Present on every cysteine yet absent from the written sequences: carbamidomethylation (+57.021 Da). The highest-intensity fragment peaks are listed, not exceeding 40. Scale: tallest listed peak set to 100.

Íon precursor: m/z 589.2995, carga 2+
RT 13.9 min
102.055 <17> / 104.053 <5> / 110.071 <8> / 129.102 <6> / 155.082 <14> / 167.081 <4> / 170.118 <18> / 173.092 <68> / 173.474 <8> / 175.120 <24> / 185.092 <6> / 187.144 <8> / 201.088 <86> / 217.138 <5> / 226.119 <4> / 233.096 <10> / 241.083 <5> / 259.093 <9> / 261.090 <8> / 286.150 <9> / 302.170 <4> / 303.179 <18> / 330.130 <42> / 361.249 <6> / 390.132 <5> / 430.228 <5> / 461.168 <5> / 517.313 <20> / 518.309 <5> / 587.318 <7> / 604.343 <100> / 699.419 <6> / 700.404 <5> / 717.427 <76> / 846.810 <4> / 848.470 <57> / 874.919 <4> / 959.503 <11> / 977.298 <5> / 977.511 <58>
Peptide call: AEEMLSK[+86.0368]QR (90%)
Modifications: hydroxyisobutyrylation on K7 | Theoretical neutral mass: 1176.5809 Da | Precursor mass error: +3.0 ppm | Matched intensity: 86% | Bond coverage: 7 of 8 | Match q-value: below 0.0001 | Precursor neutral mass: 1176.584 Da | Order not shown by the fragments: A1-E2
Explained peaks: 102.055 immonium E, 104.053 immonium M, 173.092 a2, 175.120 y1, 201.088 b2, 233.096 int. EM-CO, 241.083 int. EE-H2O, 259.093 int. EE, 261.090 int. EM, 286.150 y2-NH3, 302.170 int. SK[+86.0368], 303.179 y2, 330.130 b3, 390.132 int. EEM, 430.228 int. SK[+86.0368]Q, 461.168 b4, 517.313 y3, 587.318 y4-NH3, 604.343 y4, 699.419 y5-H2O, 700.404 y5-NH3, 717.427 y5, 848.470 y6, 959.503 y7-H2O, 977.511 y7

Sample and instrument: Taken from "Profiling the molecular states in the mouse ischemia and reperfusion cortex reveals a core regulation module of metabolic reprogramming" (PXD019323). In terms of species, the sample is from Mus musculus. The protease used was trypsin. These are HCD spectra acquired on Q Exactive Plus.